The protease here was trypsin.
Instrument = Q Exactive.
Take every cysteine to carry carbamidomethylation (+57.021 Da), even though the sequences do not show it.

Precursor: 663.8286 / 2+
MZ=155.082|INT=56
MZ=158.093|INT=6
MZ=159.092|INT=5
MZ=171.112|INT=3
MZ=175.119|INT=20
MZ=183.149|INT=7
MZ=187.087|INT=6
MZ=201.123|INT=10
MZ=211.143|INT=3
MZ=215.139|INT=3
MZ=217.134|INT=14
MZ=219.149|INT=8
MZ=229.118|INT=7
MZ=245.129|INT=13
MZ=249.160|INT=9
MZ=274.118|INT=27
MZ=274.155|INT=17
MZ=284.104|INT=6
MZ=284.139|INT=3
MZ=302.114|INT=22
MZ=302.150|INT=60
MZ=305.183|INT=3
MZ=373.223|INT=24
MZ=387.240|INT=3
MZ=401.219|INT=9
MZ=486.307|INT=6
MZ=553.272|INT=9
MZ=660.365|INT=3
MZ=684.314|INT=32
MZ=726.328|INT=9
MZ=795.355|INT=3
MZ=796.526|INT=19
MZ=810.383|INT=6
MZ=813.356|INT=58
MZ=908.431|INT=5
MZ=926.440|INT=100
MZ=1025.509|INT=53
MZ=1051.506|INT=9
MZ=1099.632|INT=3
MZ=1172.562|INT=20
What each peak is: 175.119: y1+ +R | 553.272: y4+ +NTY | 684.314: y5+ +M | 813.356: y6+ +E | 926.440: y7+ +L | 1025.509: y8+ +V | 155.082: b2+ +GP | 302.150: b3+ +F | 401.219: b4+ +V | 158.093: y1-NH3+ | 908.431: y7-H2O+ | 284.139: b3-H2O+ | 274.155: a3+ | 373.223: a4+ | 217.134: internal PF-CO | 245.129: internal PF
Top hit: GPFVLEMNTYR
Certainty: 99%
Modifications: none | Formula: C60H91N15O17S | Precursor mass error: -0.9 ppm | Intensity explained: 71% | Backbone bonds with an ion: 7 of 10 | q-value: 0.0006 | Order not fixed by the main ion series: G1-P2, N8-Y10